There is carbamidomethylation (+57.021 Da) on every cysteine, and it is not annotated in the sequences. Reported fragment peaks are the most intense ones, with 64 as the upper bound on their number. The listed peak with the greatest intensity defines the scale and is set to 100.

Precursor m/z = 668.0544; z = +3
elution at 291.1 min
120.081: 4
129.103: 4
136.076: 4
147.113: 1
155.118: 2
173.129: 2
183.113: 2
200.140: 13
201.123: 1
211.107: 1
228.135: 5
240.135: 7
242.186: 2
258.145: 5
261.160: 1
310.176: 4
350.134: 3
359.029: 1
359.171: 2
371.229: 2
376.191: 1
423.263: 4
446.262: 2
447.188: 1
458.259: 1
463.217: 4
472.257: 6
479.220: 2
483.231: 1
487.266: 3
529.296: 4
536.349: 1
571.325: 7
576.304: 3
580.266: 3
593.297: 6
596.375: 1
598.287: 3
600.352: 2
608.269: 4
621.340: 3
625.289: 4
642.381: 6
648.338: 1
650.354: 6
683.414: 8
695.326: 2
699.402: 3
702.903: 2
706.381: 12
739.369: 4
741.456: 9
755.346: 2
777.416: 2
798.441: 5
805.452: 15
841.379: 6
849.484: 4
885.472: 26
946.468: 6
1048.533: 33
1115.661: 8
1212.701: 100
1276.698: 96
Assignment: NLGSLLKPGGFLVIM(+15.99)DALK
Match confidence: 0.90
Formula: C92H156N22O25S
Calculated monoisotopic mass: 2001.1333 Da
Precursor mass error: +4.0 ppm
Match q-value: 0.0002
Residues the ladder does not order: N1-L2, G3-L6, P8-L12, D16-L18
Fragment ions: 147.113: y1+ +K; 446.262: y4+ +DAL; 593.297: y5+ +M(+15.99); 706.381: y6+ +I; 805.452: y7+ +V; 1276.698: y12+; 702.903: y13++ +K; 228.135: b2+ +NL; 129.103: y1-H2O+; 242.186: y2-H2O+; 529.296: y5-CH4SO+; 642.381: y6-CH4SO+; 741.456: y7-CH4SO+; 1212.701: y12-CH4SO+; 211.107: b2-NH3+; 200.140: a2+; 240.135: LGS-H2O internal; 258.145: LGS internal; 359.171: PGGF internal; 371.229: LGSL internal; 472.257: PGGFL internal; 571.325: PGGFLV internal; 120.081: immonium F

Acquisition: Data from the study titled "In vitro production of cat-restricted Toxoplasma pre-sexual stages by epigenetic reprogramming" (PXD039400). Organisms in this study: Homo sapiens and Toxoplasma gondii RH. Conditions of this sample: strain: RH AP2XII-1 mAID / AP2XI-2 mAID; material: infected human foreskin fibroblast cells; genotype: AP2XII-1 and AP2XI-2 conditional double knockdown (auxin-inducible degron); treatment: indole-3-acetic acid (AP2 depletion); time: 48 h; medium: DMEM with 10% fetal bovine serum. Proteolysis: trypsin. MS instrument: Q Exactive HF.